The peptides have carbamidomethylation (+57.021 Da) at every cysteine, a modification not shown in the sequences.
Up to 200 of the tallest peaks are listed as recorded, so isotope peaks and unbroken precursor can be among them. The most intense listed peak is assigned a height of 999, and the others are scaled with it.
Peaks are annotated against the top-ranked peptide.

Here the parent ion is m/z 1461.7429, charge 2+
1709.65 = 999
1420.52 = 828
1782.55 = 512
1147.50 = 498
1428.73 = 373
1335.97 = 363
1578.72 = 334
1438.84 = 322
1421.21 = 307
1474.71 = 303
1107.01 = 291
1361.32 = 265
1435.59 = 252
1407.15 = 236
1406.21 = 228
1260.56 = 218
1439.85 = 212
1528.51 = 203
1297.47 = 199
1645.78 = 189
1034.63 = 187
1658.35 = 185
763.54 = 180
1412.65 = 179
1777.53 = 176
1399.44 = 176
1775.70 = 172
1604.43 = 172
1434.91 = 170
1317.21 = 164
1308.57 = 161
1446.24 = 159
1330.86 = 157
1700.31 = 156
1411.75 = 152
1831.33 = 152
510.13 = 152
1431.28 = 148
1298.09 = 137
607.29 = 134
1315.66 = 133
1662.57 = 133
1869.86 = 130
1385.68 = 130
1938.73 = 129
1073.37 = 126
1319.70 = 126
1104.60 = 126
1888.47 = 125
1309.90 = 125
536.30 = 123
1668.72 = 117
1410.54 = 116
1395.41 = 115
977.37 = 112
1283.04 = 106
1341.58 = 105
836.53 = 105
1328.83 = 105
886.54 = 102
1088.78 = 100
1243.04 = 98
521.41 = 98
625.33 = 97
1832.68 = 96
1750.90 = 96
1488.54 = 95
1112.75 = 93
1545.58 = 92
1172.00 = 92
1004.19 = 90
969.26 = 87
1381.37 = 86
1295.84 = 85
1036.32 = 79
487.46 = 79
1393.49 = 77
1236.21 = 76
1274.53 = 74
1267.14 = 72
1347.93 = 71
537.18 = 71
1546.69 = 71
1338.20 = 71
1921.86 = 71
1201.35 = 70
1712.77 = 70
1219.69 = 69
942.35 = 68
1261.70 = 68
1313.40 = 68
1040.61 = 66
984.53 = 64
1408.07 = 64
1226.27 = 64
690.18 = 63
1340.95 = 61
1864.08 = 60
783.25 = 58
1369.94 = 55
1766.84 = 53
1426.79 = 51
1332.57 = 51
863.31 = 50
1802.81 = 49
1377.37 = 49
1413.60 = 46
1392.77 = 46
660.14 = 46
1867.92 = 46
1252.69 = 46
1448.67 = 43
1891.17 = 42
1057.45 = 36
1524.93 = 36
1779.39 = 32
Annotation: 536.30 -> y4, 763.54 -> y6 +QV, 977.37 -> y8 +DV, 1034.63 -> y9 +G, 1147.50 -> y10 +L, 1260.56 -> y11 +L, 1474.71 -> y13 +DV, 1766.84 -> y15 +YE, 1867.92 -> y16 +T, 1938.73 -> y17 +A, 984.53 -> b9, 1319.70 -> b12 +ATY, 1448.67 -> b13 +E, 1662.57 -> b15 +DV, 1775.70 -> b16 +L, 1921.86 -> y17-17, 510.13 -> b5-17, 836.53 -> b8-17, 1545.58 -> b14-18, 1645.78 -> b15-17, 1261.70 -> y11 13C
Candidates:
1. VIENANVIMATYEDVLLGDVQVYPEK: high
Modifications: none | Matched intensity: 18% | Backbone bonds with an ion: 11 of 25 | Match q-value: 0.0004 | Measured neutral mass: 2921.471 Da | Stretches of unproven order: V1-M9, D14-V15, D19-V20, Q21-V22, Y23-K26

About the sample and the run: Digestion of the proteins employed trypsin. MS2 fragmentation method: CID. MS2 resolution: low (0.5 m/z tolerance).